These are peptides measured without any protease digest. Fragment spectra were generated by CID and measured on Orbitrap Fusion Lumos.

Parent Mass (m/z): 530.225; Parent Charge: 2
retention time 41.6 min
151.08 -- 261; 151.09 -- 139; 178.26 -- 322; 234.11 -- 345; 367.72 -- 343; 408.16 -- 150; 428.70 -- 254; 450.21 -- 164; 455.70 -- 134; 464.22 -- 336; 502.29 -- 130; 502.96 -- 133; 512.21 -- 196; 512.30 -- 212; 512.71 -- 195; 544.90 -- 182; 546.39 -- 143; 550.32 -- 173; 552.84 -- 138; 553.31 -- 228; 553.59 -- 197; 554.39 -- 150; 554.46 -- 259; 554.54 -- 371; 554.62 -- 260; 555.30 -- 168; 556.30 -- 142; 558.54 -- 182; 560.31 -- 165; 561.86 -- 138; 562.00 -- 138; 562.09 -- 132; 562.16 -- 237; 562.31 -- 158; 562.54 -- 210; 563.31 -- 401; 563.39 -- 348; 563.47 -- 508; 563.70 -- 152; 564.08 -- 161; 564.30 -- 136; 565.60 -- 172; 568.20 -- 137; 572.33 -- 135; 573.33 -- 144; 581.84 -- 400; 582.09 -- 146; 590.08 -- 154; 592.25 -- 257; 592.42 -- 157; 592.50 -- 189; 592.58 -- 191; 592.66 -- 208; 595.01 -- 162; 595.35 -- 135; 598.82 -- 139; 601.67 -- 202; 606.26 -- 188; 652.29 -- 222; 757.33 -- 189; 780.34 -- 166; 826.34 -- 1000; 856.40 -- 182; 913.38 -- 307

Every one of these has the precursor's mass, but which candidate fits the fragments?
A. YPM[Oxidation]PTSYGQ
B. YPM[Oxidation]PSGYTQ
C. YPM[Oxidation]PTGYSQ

Pick C, YPM[Oxidation]PTGYSQ.

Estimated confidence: 85%
Fragment annotation:
m/z 234.11: y_2
m/z 408.16: b_3
m/z 606.26: b_5
m/z 652.29: y_6
m/z 826.34: b_7
m/z 913.38: b_8